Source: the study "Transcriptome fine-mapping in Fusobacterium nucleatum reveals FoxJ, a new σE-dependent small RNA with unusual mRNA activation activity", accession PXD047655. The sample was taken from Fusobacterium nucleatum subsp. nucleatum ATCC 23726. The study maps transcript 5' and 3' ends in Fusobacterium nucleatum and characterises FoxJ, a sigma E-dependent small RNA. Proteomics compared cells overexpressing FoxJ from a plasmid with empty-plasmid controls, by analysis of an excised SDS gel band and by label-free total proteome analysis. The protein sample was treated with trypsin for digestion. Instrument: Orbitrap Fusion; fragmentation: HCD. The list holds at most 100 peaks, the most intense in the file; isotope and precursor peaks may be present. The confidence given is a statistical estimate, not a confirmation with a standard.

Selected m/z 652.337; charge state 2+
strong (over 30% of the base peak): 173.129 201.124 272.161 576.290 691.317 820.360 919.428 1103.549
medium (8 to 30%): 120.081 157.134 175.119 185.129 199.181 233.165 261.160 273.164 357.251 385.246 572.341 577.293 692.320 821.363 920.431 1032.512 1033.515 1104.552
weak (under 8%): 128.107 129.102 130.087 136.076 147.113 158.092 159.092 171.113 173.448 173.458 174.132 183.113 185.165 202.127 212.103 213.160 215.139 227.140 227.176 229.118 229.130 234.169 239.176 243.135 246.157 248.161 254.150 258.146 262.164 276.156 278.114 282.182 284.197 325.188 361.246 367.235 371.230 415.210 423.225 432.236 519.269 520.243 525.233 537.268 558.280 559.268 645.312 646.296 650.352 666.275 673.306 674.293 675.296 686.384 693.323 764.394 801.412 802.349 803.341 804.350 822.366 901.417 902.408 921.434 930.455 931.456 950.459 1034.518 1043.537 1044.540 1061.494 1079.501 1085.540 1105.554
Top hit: TVAIVEN(+0.98)GSWAR [confident]
Elemental formula: C57H90N16O19; Theoretical neutral mass: 1302.6568 Da; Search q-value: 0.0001; From protein: Metallo-beta-lactamase domain protein (HMPREF0397_1186, D5RDA1); Protein positions: 343-354; Precursor neutral mass: 1302.659 Da; Order not shown by the fragments: T1-V2
Assigned peaks: 175.119 y1; 246.157 y2; 432.236 y3; 519.269 y4; 576.290 y5; 691.317 y6; 820.360 y7; 919.428 y8; 1032.512 y9; 1103.549 y10; 201.124 b2; 272.161 b3; 385.246 b4; 158.092 y1-NH3; 229.130 y2-NH3; 415.210 y3-NH3; 558.280 y5-H2O; 559.268 y5-NH3; 673.306 y6-H2O; 674.293 y6-NH3; 802.349 y7-H2O; 803.341 y7-NH3; 901.417 y8-H2O; 902.408 y8-NH3; 1085.540 y10-H2O; 183.113 b2-H2O; 254.150 b3-H2O; 367.235 b4-H2O; 173.129 a2; 357.251 a4; 157.134 int AI-CO; 171.113 int VA; 185.129 int AI; 185.165 int IV-CO; 213.160 int IV; 229.118 int VE; 284.197 int VAI; 159.092 Imm-W; 174.132 a2 13C; 202.127 b2 13C; 273.164 b3 13C; 577.293 y5 13C; 675.296 y6-NH3 13C; 692.320 y6 13C; 693.323 y6 13C2; 804.350 y7-NH3 13C; 821.363 y7 13C; 822.366 y7 13C2; 920.431 y8 13C; 921.434 y8 13C2; 1033.515 y9 13C; 1034.518 y9 13C2; 1104.552 y10 13C; 1105.554 y10 13C2